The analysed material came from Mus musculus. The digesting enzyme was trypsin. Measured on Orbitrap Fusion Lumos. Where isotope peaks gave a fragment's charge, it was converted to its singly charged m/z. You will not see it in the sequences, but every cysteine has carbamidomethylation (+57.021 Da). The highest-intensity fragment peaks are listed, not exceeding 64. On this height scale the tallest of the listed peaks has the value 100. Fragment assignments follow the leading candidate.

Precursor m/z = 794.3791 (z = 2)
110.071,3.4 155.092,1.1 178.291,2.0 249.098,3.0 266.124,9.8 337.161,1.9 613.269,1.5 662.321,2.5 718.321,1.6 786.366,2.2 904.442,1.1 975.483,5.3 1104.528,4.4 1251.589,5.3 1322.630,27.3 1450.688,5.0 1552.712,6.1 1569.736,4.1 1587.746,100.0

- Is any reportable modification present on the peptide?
  No, nothing to report.

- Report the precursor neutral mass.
  1586.744 Da, i.e. (m/z − 1.00728) × 2.

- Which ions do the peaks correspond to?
  1587.746: p; 1322.630: y12; 266.124: b2; 975.483: y9; 1251.589: y11; 1450.688: y13; 1104.528: y10; 110.071: immonium H; 249.098: b2-NH3; 662.321: y6; 337.161: b3; 613.269: b5; 904.442: y8

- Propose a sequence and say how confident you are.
  HQAFEAELSANQSR
Probability: 99%

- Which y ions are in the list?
  y6, y8, y9, y10, y11, y12 and y13.

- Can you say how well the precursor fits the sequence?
  The theoretical value, m/z 794.3791, yields a relative error of -0.1 ppm.